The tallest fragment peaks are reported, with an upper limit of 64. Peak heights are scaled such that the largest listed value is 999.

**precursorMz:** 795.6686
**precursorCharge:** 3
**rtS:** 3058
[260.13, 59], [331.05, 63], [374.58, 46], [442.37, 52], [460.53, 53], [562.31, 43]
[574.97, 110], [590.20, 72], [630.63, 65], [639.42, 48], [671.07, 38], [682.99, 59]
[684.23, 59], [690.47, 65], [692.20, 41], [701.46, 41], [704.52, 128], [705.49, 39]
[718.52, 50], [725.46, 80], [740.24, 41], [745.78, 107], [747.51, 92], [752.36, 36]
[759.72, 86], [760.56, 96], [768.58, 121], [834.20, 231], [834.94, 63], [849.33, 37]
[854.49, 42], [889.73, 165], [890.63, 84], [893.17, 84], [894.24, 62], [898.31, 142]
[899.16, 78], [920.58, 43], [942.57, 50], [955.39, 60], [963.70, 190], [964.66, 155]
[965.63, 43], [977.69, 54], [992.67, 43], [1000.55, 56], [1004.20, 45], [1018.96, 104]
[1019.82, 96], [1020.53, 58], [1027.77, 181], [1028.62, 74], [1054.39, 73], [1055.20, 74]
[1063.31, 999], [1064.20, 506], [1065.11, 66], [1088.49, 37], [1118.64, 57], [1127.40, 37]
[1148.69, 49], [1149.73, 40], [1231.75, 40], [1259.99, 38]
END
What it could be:
* MQAQMQMQMQ[+0.9840]GGDGDGGALGHHV: 0.65
* MQAQMQMQ[+0.9840]MQGGDGDGGALGHHV: 0.15
* MQAQMQMQMQGGDGDGGALGHHV isolated at M+1: 0.05
Measured neutral mass: 2383.984 Da
Identified fragments (first sequence):
260.13,b(2)
331.05,b(3)
562.31,y(5)
574.97,y(13)²⁺
590.20,b(5)
690.47,y(7)
747.51,y(8)
768.58,y(16)²⁺
834.20,y(17)²⁺
849.33,b(7)
889.73,y(18)-H2O²⁺ or y(18)-NH3²⁺
898.31,y(18)²⁺
963.70,y(19)²⁺
1018.96,y(20)-H2O²⁺
1027.77,y(20)²⁺
1063.31,y(21)²⁺
1127.40,y(22)²⁺
1148.69,y(13)
1149.73,y(13) 13C

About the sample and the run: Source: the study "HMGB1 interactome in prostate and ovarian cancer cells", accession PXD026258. Sample origin: Homo sapiens. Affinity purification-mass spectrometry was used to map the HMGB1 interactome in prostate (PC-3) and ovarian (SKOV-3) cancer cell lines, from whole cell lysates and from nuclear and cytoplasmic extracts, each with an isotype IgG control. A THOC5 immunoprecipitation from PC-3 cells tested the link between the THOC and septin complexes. Sample conditions: material: cancer cells. Protease used: trypsin. The fragmentation method was CID, and the measurements were made on LTQ Orbitrap Velos. Expect fragment mass errors of up to 0.5 m/z.